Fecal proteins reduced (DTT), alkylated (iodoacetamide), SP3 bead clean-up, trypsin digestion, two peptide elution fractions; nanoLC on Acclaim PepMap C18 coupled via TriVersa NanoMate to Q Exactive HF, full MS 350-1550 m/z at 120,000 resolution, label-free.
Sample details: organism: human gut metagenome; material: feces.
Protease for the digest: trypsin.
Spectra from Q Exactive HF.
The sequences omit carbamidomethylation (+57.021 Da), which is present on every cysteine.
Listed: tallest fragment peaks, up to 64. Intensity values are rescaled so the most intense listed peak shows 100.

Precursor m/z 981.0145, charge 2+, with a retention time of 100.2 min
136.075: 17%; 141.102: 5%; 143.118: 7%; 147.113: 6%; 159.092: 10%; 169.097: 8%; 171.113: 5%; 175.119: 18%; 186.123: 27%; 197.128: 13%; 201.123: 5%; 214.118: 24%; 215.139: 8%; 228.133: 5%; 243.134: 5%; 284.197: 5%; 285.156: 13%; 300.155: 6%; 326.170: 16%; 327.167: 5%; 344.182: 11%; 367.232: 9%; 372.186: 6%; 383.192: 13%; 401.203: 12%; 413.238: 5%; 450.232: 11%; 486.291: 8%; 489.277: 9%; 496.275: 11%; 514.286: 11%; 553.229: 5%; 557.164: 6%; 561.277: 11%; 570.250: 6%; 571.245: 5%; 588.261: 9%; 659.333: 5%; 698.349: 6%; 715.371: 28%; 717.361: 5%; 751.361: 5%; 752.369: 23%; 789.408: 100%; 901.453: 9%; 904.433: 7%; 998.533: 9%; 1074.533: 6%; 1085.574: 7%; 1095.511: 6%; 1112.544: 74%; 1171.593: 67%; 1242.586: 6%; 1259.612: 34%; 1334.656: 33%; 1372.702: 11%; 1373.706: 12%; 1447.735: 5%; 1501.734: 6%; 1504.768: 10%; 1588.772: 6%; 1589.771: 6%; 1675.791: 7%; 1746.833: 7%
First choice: ITELGIYPAVDPLESTSR
Chance of being right: 0.99
Alternatives: -
PTMs: none
Formula: C87H141N21O30
Theoretical neutral mass: 1960.0153 Da
Precursor error: -0.4 ppm
Share of listed intensity explained: 53%
Bond coverage: 11 of 17
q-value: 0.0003
Order taken from the database: I1-T2, A9-V10, P12-E14, S15-S17
Assigned peaks: 175.119 = y1+, 450.232 = y4+, 789.408 = y7+, 904.433 = y8+, 1074.533 = y10+, 1171.593 = y11+, 1334.656 = y12+, 1447.735 = y13+, 1504.768 = y14+, 215.139 = b2+, 344.182 = b3+, 514.286 = b5+, 715.371 = y13-H2O++, 197.128 = b2-H2O+, 326.170 = b3-H2O+, 496.275 = b5-H2O+, 486.291 = a5+, 141.102 = internal-PA-CO, 143.118 = internal-LG-CO, 169.097 = internal-PA, 171.113 = internal-LG, 243.134 = internal-EL, 284.197 = internal-LGI, 300.155 = internal-ELG, 383.192 = internal-PAVD, 401.203 = internal-TELG, 413.238 = internal-ELGI, 136.075 = Imm-Y